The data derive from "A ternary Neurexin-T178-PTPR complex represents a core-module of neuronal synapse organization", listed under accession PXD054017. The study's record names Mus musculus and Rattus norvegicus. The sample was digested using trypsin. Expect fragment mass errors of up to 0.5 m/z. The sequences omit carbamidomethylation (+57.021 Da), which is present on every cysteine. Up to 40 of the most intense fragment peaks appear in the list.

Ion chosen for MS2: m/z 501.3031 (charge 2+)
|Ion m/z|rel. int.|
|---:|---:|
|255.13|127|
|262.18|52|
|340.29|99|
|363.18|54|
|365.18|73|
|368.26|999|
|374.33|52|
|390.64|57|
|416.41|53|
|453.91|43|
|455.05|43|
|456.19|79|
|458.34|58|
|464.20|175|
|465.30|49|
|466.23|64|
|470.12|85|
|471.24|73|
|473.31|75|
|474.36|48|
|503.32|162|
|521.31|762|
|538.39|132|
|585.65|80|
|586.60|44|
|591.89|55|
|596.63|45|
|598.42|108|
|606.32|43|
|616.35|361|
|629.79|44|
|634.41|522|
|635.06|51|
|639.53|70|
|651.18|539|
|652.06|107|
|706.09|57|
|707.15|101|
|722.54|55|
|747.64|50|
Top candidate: [+27.9949]-LLIIGTTSR (prob. 90%)
Molecular formula: C44H80N12O14 | Bonds covered: 6 of 8 | Neutral mass: 1000.592 Da
Interpreted peaks: 262.18 y2, 363.18 y3, 464.20 y4, 521.31 y5, 634.41 y6, 374.33 y7(2+), 255.13 b2, 368.26 b3, 538.39 b5, 639.53 b6, 503.32 y5-H2O, 722.54 b7-H2O, 340.29 a3, 465.30 y4 13C